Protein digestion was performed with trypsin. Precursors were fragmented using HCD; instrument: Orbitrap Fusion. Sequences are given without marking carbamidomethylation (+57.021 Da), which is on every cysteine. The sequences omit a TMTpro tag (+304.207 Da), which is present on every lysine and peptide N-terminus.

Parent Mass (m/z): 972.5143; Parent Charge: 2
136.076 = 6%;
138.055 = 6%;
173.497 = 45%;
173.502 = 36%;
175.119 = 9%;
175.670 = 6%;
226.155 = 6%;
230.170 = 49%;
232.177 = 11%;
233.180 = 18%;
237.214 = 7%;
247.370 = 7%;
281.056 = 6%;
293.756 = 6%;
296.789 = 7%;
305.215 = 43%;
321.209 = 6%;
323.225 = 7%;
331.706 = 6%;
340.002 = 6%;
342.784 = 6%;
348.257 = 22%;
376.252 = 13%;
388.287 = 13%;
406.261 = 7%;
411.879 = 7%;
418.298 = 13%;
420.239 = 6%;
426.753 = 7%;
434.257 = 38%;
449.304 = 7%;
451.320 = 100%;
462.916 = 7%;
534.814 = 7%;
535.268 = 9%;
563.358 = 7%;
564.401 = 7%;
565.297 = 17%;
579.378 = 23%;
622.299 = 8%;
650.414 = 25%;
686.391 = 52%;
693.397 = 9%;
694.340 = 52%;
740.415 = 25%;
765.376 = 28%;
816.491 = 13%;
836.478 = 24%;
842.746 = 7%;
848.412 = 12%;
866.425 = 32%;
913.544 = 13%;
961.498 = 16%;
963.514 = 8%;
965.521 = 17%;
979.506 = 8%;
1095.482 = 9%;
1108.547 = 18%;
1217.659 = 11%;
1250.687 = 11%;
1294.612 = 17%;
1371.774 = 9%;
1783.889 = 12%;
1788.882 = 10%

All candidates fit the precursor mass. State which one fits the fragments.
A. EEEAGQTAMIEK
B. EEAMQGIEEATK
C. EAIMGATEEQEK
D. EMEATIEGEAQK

The answer is D. Per candidate, the matched b and y ions number 2 for A, 3 for B, 2 for C and 14 for D.

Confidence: 0.99
Explained peaks: 451.32: y1, 694.34: b3, 305.22: tag ion, 434.26: b1, 866.43: b5, 765.38: b4, 650.41: y3, 836.48: y5, 579.38: y2, 1108.55: b7, 1294.61: b9, 565.30: b2, 965.52: y6, 961.50: b6-H2O, 848.41: b5-H2O, 1250.69: y9, 979.51: b6, 963.51: p-H2O++, 406.26: a1